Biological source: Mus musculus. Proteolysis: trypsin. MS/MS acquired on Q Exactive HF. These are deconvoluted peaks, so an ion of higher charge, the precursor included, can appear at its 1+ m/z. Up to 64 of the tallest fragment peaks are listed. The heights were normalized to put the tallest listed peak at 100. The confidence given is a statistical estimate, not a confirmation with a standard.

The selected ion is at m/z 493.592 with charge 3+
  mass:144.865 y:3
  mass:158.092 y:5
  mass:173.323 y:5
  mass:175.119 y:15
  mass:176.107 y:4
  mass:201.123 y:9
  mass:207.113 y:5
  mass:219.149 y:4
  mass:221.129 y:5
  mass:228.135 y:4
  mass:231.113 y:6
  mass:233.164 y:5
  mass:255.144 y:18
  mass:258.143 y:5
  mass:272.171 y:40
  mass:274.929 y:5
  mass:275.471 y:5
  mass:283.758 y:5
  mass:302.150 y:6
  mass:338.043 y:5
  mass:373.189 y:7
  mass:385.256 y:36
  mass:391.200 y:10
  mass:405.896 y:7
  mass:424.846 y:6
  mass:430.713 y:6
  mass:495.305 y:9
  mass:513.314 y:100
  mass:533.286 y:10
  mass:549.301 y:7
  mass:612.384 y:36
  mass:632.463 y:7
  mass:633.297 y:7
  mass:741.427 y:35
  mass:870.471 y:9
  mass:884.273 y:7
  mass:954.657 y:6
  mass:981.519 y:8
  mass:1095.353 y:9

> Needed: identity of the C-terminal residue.
Arginine (R)

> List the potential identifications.
  AAFTAFEEVQLPR (confidence 0.99)

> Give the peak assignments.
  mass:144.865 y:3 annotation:unknown
  mass:158.092 y:5 annotation:y1-NH3
  mass:173.323 y:5 annotation:unknown
  mass:175.119 y:15 annotation:y1
  mass:176.107 y:4 annotation:unknown
  mass:201.123 y:9 annotation:unknown
  mass:207.113 y:5 annotation:unknown
  mass:219.149 y:4 annotation:unknown
  mass:221.129 y:5 annotation:unknown
  mass:228.135 y:4 annotation:internal VQ
  mass:231.113 y:6 annotation:unknown
  mass:233.164 y:5 annotation:unknown
  mass:255.144 y:18 annotation:y2-NH3
  mass:258.143 y:5 annotation:unknown
  mass:272.171 y:40 annotation:y2
  mass:274.929 y:5 annotation:unknown
  mass:275.471 y:5 annotation:unknown
  mass:283.758 y:5 annotation:unknown
  mass:302.150 y:6 annotation:unknown
  mass:338.043 y:5 annotation:unknown
  mass:373.189 y:7 annotation:b4-H2O
  mass:385.256 y:36 annotation:y3
  mass:391.200 y:10 annotation:b4
  mass:405.896 y:7 annotation:unknown
  mass:424.846 y:6 annotation:unknown
  mass:430.713 y:6 annotation:unknown
  mass:495.305 y:9 annotation:y4-H2O
  mass:513.314 y:100 annotation:y4
  mass:533.286 y:10 annotation:unknown
  mass:549.301 y:7 annotation:unknown
  mass:612.384 y:36 annotation:y5
  mass:632.463 y:7 annotation:unknown
  mass:633.297 y:7 annotation:unknown
  mass:741.427 y:35 annotation:y6
  mass:870.471 y:9 annotation:y7
  mass:884.273 y:7 annotation:unknown
  mass:954.657 y:6 annotation:unknown
  mass:981.519 y:8 annotation:unknown
  mass:1095.353 y:9 annotation:unknown